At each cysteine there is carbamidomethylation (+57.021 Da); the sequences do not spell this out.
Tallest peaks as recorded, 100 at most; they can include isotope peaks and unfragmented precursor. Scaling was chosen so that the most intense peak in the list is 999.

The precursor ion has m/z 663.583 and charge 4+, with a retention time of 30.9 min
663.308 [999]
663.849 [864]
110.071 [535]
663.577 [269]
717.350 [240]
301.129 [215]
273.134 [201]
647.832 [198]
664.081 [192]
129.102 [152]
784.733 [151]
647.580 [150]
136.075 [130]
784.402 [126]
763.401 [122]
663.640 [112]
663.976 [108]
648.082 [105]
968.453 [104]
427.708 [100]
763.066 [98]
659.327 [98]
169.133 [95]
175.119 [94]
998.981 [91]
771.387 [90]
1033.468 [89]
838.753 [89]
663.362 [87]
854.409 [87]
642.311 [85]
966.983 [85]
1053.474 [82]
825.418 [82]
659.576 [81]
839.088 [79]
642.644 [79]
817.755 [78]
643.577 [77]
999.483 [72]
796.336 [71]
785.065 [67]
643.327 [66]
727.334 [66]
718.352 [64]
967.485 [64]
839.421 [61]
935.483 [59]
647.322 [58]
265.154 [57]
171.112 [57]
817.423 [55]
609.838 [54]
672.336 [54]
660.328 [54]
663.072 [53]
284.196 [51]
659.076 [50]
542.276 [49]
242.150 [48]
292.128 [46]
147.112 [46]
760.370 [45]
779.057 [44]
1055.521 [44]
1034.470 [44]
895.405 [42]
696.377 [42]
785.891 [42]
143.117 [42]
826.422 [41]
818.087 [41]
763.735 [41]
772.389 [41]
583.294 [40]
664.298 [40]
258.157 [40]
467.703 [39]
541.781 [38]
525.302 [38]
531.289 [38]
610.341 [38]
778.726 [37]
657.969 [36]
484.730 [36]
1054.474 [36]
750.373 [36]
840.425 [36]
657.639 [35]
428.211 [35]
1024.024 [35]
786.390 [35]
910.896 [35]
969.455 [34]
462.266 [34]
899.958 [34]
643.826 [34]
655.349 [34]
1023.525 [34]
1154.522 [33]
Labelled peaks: 110.071 immonium H | 663.577 prec⁴⁺ | 717.350 y6 | 301.129 b2 | 273.134 a2 | 647.832 prec-CH4SO⁴⁺ M+1 | 784.733 y21³⁺ M+1 | 647.580 prec-CH4SO⁴⁺ | 136.075 immonium Y | 784.402 y21³⁺ | 648.082 prec-CH4SO⁴⁺ M+2 | 968.453 y8 | 427.708 y7²⁺ | 659.327 prec-NH3⁴⁺ | 175.119 y1 | 998.981 y17²⁺ | 838.753 y22³⁺ | 854.409 y7 | 966.983 y17-CH4SO²⁺ | 659.576 prec-NH3⁴⁺ M+1 | 839.088 y22³⁺ M+1 | 999.483 y17²⁺ M+1 | 785.065 y21³⁺ M+2 | 718.352 y6 M+1 | 967.485 y17-CH4SO²⁺ M+1 | 839.421 y22³⁺ M+2 | 647.322 y16³⁺ | 171.112 IG internal | 284.196 LIG internal | 659.076 prec-H2O⁴⁺ | 542.276 b5 | 242.150 GAL internal | 292.128 YGA internal | 1055.521 y18²⁺ | 785.891 b14²⁺ | 143.117 IG-CO internal | 531.289 y4 | 484.730 y8²⁺ | 750.373 b13²⁺ | 428.211 y7²⁺ M+1 | 1024.024 y18-CH4SO²⁺ M+1 | 786.390 b14²⁺ M+1 | 969.455 y8 M+1 | 655.349 b6 | 1023.525 y18-CH4SO²⁺
Shortlist: {"HYGALIGLNREQM[+15.9949]ALNHGEEQVR": "99%"}
Molecular formula: C112H179N37O36S | Theoretical neutral mass: 2650.3034 Da | Explained intensity: 46% | Cleavages seen: 12 of 22 | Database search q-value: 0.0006 | Protein match: Bisphosphoglycerate mutase (BPGM, P07738) | Protein's organism: Homo sapiens | Precursor neutral mass: 2650.303 Da | Residues the ladder does not order: G3-L5, L8-M13, G18-E19, E20-V22

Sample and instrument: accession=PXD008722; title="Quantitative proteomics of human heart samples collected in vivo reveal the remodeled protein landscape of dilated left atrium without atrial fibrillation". Origin (species): Homo sapiens. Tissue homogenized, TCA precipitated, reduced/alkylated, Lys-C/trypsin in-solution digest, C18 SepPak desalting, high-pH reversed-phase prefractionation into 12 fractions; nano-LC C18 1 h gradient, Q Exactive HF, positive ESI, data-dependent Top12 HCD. Sample details: material: right atrium biopsy; clinical group: mitral valve regurgitation; fraction: 11. Digested with trypsin. Fragmentation used: HCD.